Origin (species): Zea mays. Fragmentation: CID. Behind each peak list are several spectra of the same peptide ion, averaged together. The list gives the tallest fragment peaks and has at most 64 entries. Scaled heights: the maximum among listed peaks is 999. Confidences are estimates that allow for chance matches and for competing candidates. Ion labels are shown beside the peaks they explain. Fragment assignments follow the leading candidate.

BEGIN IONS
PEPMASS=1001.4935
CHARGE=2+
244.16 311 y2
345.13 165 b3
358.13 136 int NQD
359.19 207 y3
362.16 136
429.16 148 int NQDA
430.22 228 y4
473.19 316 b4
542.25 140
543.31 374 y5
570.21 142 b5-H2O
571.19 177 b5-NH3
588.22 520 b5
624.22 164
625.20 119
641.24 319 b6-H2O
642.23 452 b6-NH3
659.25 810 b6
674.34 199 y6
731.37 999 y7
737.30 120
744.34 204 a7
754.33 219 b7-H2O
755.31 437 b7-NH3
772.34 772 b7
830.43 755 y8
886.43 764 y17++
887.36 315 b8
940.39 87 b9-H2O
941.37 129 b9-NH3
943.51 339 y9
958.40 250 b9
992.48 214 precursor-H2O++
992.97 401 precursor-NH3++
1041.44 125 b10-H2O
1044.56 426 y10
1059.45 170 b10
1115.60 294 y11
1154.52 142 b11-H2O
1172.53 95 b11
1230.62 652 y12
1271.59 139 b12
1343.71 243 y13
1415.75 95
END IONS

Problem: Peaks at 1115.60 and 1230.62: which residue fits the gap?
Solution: The separation is 115.02, consistent with aspartate (D) at residue mass 115.03.

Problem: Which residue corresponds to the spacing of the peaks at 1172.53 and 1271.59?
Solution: A residue mass of 99.07, that of valine (V), matches the observed gap of 99.06.

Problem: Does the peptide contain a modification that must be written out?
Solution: No reportable modification.

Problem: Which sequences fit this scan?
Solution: TENQDAIDATIVGMLADPK (prob. 0.99)

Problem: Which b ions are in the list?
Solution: b3, b4, b5, b6, b7, b8, b9, b10, b11 and b12.

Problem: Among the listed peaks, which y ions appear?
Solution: y2, y3, y4, y5, y6, y7, y8, y9, y10, y11, y12, y13 and y17.

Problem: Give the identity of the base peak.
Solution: Peak at m/z 731.37, assigned y7: the last 7 residues (GMLADPK), charge 1+.